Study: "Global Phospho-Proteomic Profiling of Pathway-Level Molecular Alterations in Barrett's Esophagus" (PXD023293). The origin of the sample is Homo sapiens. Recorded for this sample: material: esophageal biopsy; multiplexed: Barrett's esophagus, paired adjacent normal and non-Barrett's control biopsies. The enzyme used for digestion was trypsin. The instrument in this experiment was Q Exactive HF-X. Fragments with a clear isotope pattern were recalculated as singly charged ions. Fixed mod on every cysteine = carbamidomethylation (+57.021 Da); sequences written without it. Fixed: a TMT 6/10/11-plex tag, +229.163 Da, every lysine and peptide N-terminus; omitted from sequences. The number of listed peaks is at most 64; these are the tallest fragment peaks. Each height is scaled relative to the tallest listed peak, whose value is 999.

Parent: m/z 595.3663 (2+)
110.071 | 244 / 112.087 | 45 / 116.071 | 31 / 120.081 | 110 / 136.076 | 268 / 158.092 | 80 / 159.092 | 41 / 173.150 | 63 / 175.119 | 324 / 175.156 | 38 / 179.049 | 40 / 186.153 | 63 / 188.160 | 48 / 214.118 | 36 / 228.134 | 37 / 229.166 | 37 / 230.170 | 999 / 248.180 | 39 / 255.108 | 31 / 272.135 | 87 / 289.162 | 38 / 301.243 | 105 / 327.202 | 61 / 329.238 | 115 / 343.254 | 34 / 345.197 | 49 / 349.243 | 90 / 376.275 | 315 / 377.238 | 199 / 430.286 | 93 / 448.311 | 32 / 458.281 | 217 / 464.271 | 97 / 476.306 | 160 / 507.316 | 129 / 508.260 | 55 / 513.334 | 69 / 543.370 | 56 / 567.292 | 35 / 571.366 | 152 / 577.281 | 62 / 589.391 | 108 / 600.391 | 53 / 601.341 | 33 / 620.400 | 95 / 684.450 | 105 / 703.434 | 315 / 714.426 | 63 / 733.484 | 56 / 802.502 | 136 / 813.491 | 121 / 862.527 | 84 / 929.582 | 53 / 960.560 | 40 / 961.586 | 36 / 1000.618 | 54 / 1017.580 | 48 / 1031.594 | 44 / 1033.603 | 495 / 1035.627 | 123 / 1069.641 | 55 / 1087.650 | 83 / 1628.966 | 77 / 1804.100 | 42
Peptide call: FVINVVNR, 0.99
Modified residues: only the fixed ones
Formula: C52[13C]4H93N14[15N]O13
Matched intensity: 42%
Bond coverage: 7 of 7
Order taken from the database: none
Ion assignments:
- 112.09: imm R-NH3
- 120.08: imm F
- 158.09: y1-NH3
- 175.12: y1
- 230.17: cleaved tag
- 272.14: y2-NH3
- 289.16: y2
- 327.20: int(VIN)
- 349.24: a1
- 377.24: b1
- 448.31: a2
- 476.31: b2
- 589.39: b3
- 601.34: y5
- 703.43: b4
- 714.43: y6
- 802.50: b5
- 813.49: y7